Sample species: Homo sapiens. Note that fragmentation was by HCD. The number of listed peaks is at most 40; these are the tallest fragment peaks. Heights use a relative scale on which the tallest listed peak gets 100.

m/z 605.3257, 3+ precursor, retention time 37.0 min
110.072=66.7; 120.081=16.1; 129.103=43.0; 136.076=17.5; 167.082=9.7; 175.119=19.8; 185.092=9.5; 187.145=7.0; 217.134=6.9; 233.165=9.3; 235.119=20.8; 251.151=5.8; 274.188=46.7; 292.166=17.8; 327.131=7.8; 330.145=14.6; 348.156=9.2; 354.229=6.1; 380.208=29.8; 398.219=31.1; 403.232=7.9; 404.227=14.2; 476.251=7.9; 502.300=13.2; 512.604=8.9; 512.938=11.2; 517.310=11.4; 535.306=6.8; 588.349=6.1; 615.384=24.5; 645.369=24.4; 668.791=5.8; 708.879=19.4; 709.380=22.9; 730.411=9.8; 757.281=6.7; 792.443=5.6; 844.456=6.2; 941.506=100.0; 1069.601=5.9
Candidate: FLHPSYKPNDLVEVR
How sure: high
Mods: none
Error: +1.7 ppm
Matched intensity: 78%
Protein: YEATS domain-containing protein 2 (YEATS2, Q9ULM3)
Position in protein: 257-271
Protein's organism: Homo sapiens
Precursor neutral mass: 1812.955 Da
Matched peaks:
immonium H	110.07
immonium F	120.08
immonium Y	136.08
internal-PS-H2O	167.08
y1	175.12
internal-PS	185.09
a2	233.17
internal-HP	235.12
internal-LH	251.15
y2	274.19
internal-YK	292.17
internal-PND	327.13
internal-PSY-H2O	330.15
internal-PSY	348.16
b3-H2O	380.21
b3	398.22
y3	403.23
internal-PSYK	476.25
y4	502.30
y9++	535.31
y5	615.38
y12++	708.88
y12++ iso1	709.38
y6	730.41
y7	844.46
y8	941.51
y9	1069.60